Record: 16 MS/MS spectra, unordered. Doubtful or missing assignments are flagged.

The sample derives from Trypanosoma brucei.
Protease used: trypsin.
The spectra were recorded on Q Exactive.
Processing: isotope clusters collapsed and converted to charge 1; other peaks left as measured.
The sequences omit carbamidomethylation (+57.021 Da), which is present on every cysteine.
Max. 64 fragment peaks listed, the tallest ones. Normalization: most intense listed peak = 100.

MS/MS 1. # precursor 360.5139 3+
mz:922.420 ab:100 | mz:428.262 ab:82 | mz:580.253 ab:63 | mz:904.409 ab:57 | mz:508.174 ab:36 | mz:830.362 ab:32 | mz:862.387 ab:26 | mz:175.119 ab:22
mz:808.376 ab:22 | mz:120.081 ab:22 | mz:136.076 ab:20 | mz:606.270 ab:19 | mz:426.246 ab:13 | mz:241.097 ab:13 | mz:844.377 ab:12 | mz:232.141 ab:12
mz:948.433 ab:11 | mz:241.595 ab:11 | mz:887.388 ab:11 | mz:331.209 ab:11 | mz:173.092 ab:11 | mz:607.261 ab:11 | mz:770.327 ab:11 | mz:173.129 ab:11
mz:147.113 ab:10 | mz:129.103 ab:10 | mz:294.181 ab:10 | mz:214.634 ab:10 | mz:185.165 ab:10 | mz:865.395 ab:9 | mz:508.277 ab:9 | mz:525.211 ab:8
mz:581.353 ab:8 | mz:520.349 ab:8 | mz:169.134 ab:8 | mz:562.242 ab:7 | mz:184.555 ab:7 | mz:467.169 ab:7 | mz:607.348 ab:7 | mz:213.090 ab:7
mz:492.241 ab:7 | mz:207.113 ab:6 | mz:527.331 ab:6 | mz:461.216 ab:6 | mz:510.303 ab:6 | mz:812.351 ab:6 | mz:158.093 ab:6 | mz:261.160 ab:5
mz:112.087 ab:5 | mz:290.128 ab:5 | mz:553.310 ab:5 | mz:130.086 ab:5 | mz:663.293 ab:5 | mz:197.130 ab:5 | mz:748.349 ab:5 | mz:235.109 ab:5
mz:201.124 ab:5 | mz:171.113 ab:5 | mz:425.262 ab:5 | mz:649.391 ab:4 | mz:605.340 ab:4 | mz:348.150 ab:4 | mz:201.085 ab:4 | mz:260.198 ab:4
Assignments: none
Best candidate: not identified
Neutral mass: 1078.520 Da

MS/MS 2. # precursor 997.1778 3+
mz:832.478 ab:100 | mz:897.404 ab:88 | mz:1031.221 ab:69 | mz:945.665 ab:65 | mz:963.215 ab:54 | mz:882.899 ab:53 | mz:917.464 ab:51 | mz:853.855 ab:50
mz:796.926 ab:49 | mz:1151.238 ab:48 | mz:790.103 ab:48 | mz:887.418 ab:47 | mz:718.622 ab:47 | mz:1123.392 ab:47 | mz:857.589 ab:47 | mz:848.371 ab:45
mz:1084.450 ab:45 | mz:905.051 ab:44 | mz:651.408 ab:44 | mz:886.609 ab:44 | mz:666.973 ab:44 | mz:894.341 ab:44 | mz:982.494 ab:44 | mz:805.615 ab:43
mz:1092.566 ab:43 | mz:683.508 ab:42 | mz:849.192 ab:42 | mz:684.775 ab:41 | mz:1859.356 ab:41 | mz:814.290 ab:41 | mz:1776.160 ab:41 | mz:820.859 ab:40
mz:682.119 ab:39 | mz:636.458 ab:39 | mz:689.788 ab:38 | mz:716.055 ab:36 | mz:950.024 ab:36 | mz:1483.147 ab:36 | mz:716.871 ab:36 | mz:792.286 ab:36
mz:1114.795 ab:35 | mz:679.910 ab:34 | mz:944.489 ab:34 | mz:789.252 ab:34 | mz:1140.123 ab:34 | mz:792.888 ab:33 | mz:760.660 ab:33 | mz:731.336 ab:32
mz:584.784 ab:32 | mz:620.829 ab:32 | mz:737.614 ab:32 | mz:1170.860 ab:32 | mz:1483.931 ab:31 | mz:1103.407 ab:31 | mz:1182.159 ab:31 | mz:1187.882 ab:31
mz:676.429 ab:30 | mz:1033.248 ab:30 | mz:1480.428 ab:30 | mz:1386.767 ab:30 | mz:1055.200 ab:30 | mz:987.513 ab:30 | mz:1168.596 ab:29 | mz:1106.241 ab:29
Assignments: none
Best candidate: no reliable match
Neutral mass: 2988.512 Da

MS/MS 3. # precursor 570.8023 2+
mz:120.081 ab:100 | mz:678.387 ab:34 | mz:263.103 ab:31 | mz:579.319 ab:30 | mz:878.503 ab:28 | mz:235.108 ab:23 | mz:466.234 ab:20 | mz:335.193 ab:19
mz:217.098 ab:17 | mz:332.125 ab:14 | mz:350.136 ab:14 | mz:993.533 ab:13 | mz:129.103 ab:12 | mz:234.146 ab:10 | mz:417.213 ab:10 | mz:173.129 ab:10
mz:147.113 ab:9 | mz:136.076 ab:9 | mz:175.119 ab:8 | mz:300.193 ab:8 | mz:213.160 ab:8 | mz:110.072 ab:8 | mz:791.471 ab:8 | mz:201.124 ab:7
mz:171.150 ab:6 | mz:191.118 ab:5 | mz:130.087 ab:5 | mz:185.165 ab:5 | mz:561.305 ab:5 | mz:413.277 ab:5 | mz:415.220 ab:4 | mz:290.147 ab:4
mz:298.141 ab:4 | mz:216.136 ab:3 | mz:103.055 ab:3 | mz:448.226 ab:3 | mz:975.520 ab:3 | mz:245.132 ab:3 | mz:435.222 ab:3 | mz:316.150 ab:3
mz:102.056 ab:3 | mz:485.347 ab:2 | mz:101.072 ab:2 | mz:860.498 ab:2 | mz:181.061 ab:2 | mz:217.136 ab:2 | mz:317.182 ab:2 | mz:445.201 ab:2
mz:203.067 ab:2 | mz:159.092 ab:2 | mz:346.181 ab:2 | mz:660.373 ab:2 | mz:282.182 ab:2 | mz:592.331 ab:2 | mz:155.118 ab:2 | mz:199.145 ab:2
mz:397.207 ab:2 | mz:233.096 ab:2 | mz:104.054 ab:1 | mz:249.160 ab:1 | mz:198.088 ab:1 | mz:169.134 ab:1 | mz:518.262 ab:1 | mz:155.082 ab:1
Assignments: none
Best candidate: no confident match
Neutral mass: 1139.590 Da

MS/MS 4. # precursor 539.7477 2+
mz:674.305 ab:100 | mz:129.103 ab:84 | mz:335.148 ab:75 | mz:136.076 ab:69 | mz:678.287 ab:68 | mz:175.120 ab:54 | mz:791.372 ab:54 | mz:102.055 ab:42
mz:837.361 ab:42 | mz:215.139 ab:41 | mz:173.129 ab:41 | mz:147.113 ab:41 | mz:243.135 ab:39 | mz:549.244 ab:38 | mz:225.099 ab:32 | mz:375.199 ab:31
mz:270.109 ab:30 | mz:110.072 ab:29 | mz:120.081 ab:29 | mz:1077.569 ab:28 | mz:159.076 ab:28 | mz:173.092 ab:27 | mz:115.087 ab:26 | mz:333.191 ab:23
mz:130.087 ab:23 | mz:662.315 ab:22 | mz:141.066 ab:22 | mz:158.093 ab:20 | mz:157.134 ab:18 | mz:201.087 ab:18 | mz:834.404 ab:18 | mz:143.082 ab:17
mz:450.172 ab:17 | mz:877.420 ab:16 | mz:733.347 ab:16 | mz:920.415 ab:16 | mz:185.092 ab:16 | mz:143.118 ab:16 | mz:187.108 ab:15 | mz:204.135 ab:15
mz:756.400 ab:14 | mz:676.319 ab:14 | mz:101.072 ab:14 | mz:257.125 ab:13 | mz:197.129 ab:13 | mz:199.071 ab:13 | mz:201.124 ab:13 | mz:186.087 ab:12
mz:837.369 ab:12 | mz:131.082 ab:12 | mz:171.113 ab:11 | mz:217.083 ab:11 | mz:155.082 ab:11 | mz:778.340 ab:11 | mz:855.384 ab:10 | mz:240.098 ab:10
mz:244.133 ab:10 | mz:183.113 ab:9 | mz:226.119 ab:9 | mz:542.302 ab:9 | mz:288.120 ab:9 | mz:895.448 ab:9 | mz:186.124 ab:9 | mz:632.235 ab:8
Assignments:
175.12  y1 +R
335.15  y2 +C
450.17  y3 +D
549.24  y4 +V
678.29  y5 +E
791.37  y6 +L
920.42  y7 +E
159.08  b2 +AS
288.12  b3 +E
158.09  y1-NH3
141.07  b2-H2O
270.11  b3-H2O
131.08  a2
102.06  immonium E
Best candidate: ASELEVDCR, very high, 98%
Organism: Trypanosoma brucei
Neutral mass: 1077.481 Da

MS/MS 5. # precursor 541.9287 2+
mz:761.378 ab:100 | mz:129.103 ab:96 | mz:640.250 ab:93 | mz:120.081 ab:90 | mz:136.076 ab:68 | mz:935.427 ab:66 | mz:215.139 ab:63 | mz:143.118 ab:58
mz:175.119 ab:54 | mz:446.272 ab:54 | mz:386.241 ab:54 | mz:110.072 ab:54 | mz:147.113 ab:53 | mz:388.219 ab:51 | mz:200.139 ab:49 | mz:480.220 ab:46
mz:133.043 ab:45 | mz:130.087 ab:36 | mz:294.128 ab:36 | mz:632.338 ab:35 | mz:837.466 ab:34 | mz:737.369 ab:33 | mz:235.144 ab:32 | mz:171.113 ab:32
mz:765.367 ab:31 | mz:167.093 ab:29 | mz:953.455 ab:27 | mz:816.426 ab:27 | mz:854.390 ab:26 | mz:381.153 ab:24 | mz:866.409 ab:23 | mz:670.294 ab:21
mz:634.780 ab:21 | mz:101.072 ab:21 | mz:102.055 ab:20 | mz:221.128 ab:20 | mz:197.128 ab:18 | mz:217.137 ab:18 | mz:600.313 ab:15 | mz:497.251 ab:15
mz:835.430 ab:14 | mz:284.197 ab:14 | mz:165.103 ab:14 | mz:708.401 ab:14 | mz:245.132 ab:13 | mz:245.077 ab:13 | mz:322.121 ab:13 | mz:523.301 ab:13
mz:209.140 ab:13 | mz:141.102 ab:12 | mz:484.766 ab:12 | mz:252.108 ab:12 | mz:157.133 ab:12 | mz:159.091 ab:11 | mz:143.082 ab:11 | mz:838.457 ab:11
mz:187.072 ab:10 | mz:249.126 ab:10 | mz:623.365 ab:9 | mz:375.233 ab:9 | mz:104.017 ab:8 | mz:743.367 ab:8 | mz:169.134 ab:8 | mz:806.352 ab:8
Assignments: none
Best candidate: no reliable match
Neutral mass: 1081.843 Da

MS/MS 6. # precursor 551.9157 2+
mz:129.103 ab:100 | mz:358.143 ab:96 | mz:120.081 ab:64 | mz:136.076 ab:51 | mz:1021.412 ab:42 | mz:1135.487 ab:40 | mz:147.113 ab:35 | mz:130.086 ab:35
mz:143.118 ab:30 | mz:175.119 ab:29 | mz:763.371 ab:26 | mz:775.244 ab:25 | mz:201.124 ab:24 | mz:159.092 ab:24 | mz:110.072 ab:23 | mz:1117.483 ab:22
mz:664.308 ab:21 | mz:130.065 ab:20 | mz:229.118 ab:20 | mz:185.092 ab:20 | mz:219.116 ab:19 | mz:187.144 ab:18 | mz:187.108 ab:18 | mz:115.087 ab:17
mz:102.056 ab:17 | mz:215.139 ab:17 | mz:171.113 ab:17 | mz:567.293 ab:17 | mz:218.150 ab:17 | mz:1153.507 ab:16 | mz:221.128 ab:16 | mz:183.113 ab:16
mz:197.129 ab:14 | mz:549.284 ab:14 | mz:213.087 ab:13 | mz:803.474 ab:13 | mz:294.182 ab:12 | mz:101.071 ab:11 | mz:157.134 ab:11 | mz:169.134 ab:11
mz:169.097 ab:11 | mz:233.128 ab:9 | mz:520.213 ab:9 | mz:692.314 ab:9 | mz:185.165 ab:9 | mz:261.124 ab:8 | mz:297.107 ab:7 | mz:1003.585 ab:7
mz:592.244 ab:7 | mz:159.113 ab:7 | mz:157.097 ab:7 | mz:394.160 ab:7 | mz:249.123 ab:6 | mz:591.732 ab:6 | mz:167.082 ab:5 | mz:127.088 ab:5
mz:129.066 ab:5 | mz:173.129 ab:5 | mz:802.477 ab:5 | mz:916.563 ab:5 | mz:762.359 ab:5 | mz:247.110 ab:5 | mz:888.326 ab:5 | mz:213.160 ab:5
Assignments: none
Best candidate: unassigned
Neutral mass: 1101.817 Da

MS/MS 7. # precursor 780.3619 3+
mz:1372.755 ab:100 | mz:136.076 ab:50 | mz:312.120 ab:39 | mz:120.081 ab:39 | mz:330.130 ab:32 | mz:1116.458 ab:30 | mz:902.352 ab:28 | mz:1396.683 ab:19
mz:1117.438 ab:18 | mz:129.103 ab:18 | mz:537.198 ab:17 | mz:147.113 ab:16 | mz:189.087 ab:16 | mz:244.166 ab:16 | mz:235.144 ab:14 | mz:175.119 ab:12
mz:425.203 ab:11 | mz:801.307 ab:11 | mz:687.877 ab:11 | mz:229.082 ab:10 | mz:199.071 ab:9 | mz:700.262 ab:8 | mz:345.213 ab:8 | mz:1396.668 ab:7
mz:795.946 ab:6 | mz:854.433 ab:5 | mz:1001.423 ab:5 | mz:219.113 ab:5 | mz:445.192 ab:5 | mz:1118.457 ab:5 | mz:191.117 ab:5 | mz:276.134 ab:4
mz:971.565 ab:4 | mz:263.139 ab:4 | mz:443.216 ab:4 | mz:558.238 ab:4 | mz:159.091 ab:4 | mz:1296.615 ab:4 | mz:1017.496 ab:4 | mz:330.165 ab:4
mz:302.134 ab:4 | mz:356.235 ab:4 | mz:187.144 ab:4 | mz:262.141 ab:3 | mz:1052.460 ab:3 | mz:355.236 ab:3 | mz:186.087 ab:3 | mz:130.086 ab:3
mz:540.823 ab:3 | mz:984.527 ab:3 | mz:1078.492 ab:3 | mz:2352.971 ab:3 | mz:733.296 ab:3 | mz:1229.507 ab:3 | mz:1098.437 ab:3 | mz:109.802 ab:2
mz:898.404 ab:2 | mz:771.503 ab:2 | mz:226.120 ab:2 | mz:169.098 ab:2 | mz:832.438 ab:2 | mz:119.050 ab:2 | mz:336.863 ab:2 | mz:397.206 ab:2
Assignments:
147.11  y1 +K
345.21  y3 +PT
854.43  y8
1017.50  y9 +Y
1396.68  y14
219.11  b2 +FA
276.13  b3 +G
129.10  y1-H2O
130.09  y1-NH3
191.12  a2
226.12  internal PGA
120.08  immonium F
136.08  immonium Y
Best candidate: FAGYGANDFPGPGAYTVDGHPTK, high, 90%
Organism: Trypanosoma brucei
Neutral mass: 2338.064 Da

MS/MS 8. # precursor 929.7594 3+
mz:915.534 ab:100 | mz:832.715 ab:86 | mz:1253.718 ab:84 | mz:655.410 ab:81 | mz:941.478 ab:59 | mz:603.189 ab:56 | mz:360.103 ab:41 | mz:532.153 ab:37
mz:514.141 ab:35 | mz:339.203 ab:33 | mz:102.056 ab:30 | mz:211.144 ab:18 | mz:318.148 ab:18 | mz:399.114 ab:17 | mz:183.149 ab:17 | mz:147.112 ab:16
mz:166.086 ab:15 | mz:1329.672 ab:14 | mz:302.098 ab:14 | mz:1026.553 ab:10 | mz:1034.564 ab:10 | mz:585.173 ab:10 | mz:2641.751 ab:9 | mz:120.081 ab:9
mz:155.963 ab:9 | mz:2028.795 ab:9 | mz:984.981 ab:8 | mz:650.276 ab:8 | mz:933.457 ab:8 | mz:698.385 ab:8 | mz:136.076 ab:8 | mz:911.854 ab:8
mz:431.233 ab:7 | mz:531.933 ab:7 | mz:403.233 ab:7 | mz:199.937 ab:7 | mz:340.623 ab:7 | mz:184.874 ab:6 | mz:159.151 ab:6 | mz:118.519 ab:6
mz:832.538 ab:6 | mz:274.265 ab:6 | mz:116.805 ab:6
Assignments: none
Best candidate: none found
Neutral mass: 2786.256 Da

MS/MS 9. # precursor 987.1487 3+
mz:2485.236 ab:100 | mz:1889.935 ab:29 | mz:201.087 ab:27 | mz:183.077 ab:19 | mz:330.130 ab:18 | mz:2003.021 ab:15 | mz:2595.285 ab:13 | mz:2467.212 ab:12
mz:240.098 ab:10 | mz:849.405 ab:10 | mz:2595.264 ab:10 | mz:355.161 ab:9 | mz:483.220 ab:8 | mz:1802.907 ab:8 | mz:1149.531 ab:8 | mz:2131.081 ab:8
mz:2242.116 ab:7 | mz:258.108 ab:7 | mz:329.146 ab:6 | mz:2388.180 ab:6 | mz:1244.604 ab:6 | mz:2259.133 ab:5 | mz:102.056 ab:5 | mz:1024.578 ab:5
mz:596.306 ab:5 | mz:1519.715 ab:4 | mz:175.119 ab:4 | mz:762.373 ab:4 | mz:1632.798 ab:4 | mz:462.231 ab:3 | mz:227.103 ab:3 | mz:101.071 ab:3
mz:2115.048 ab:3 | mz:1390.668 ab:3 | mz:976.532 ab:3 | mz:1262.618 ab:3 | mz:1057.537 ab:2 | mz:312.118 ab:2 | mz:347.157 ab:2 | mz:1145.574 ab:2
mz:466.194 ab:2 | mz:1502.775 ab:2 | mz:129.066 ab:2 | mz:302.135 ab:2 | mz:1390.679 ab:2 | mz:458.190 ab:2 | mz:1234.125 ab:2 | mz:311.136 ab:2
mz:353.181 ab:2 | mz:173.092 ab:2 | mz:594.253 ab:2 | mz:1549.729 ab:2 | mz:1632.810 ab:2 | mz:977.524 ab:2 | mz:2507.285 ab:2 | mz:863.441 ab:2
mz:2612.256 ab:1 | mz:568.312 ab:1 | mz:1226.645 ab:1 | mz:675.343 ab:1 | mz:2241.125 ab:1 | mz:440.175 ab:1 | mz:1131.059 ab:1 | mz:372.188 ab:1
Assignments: none
Best candidate: unknown
Neutral mass: 2958.424 Da

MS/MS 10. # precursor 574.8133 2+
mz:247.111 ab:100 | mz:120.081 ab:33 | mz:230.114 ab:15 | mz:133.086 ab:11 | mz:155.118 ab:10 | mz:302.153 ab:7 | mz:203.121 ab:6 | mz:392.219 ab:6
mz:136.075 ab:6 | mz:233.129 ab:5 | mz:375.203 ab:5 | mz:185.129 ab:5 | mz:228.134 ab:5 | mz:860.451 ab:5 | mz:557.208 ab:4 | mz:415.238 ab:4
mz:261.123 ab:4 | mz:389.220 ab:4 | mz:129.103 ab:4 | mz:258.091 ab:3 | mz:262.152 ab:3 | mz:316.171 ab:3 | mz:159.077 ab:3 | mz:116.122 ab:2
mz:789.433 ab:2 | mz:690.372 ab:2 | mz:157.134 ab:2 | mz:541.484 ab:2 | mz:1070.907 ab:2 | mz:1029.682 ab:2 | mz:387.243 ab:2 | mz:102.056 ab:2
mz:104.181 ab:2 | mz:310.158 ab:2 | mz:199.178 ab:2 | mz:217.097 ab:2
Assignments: none
Best candidate: none found
Neutral mass: 1147.612 Da

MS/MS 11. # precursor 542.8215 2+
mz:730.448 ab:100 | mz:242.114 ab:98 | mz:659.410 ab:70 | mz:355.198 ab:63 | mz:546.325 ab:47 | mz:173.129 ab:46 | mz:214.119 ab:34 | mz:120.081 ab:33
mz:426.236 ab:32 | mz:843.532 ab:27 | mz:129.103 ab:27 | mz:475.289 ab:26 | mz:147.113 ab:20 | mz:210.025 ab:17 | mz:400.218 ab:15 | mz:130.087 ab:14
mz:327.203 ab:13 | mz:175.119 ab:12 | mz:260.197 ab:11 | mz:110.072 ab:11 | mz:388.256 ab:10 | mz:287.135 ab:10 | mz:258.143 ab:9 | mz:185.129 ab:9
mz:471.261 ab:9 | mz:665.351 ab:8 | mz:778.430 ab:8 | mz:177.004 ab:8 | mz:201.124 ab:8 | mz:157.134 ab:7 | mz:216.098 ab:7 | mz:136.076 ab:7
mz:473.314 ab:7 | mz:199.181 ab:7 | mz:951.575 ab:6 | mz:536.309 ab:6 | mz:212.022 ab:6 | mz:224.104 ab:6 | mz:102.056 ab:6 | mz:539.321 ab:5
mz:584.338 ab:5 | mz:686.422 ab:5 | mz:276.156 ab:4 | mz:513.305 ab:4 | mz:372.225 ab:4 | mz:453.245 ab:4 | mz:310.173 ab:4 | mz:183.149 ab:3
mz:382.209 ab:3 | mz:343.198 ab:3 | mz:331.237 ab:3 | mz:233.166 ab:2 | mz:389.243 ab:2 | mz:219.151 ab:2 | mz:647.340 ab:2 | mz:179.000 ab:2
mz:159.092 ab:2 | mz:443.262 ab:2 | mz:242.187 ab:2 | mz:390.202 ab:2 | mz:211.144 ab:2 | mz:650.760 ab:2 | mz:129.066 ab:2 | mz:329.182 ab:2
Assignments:
147.11  y1 +K
260.20  y2 +L
388.26  y3 +Q
475.29  y4 +S
546.33  y5 +A
211.14  b2 +IP
539.32  b5 +QVT
129.10  y1-H2O
130.09  y1-NH3
242.19  y2-H2O
183.15  a2
Best candidate: IPQVTASQLK, high, 90%
Organism: Trypanosoma brucei
Neutral mass: 1083.628 Da

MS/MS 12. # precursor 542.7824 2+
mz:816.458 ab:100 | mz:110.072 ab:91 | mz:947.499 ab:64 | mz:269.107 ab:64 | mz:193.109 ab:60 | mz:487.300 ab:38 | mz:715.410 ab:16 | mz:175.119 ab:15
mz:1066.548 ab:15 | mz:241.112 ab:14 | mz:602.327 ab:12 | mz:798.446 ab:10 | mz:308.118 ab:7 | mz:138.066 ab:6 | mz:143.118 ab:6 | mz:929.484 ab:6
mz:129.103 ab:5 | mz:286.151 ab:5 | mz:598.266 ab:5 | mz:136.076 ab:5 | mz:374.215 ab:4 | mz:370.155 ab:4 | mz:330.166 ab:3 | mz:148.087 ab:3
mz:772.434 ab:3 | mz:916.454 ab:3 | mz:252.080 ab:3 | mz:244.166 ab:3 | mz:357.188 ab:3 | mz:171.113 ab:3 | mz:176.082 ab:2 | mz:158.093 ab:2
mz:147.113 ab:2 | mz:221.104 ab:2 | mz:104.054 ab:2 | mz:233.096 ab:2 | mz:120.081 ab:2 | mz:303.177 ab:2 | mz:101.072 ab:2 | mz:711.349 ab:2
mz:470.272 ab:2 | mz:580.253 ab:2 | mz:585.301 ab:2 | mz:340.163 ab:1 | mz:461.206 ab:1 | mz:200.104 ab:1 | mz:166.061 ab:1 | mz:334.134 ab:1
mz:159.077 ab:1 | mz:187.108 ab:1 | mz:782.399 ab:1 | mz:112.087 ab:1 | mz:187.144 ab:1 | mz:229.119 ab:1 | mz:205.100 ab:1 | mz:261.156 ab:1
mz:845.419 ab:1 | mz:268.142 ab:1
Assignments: none
Best candidate: not identified
Neutral mass: 1083.550 Da

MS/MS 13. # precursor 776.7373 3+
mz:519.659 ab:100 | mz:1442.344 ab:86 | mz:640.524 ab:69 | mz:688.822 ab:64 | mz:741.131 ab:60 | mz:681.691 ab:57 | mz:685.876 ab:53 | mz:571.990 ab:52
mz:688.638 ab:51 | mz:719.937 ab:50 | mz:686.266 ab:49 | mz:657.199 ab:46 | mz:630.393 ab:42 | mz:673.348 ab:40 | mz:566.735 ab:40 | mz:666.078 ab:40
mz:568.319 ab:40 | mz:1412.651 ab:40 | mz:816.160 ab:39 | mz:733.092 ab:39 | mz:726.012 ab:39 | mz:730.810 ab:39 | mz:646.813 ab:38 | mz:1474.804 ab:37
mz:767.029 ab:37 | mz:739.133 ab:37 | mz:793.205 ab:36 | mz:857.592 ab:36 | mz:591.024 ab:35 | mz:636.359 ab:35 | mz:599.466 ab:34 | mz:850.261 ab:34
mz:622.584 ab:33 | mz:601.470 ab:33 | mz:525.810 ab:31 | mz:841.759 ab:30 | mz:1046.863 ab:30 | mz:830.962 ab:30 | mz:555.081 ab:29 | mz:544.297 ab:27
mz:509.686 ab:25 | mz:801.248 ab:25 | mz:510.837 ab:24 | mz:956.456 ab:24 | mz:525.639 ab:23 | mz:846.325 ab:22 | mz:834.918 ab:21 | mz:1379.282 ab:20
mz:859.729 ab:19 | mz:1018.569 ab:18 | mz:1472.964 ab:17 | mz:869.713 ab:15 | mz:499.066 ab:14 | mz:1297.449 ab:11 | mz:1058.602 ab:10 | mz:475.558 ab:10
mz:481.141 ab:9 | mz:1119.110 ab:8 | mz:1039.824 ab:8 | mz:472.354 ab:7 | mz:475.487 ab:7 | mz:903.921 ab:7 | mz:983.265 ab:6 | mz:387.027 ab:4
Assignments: none
Best candidate: no confident match
Neutral mass: 2327.190 Da

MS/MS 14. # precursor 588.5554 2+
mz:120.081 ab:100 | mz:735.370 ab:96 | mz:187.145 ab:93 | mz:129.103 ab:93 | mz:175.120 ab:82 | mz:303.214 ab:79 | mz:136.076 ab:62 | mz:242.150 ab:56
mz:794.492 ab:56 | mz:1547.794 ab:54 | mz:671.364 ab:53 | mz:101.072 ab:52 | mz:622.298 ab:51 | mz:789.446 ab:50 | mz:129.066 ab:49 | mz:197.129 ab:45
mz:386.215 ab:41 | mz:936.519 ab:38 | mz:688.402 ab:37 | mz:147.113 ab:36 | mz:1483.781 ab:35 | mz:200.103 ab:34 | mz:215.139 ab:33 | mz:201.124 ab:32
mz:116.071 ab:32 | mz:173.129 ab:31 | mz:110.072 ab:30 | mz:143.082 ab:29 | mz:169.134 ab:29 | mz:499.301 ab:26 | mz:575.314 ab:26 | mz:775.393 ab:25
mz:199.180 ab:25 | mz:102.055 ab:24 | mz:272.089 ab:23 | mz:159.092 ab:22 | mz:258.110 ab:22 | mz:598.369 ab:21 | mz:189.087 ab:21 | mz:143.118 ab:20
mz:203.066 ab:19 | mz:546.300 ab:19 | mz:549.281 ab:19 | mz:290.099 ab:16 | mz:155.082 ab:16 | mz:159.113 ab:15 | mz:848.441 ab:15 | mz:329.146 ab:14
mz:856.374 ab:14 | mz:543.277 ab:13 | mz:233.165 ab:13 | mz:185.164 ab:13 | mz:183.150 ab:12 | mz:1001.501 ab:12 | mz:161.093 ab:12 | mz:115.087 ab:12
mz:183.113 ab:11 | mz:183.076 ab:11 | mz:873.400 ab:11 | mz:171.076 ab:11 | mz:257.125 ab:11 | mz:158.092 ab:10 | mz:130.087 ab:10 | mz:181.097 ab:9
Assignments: none
Best candidate: no reliable match
Neutral mass: 1175.096 Da

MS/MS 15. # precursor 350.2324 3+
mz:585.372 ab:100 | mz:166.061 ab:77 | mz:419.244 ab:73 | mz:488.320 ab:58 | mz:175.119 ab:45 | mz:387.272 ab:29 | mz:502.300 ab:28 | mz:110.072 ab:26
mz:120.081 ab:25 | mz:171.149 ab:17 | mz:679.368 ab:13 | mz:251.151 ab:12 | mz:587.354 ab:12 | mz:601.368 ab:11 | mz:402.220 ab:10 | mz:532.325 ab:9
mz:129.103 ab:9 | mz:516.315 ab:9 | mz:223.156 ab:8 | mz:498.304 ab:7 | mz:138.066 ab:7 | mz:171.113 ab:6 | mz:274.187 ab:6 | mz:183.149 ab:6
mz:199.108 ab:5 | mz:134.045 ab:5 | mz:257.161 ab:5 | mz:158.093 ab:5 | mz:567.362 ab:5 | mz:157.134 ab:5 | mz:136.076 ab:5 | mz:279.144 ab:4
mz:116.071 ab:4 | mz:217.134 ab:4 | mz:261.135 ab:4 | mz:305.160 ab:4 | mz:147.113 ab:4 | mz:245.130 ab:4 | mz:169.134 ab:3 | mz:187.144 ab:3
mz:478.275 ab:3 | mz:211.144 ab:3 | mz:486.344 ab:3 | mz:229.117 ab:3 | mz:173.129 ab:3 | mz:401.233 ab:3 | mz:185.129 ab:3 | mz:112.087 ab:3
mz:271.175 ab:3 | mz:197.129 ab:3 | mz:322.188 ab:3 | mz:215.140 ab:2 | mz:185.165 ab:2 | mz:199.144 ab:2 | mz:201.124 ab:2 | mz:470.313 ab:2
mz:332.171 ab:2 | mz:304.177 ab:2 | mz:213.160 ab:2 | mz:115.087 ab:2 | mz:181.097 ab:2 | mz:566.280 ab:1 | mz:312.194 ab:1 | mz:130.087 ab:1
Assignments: none
Best candidate: no reliable match
Neutral mass: 1047.675 Da

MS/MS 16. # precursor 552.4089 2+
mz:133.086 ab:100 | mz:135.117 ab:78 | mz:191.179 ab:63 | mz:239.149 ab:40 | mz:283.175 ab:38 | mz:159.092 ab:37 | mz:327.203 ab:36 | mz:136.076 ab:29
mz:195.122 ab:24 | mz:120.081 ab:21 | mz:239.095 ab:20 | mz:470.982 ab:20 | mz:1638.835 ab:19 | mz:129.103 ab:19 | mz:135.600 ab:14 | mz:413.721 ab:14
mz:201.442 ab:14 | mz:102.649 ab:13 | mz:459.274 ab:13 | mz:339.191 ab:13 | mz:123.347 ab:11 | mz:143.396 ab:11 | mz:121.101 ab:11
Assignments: none
Best candidate: no peptide assigned
Neutral mass: 1102.803 Da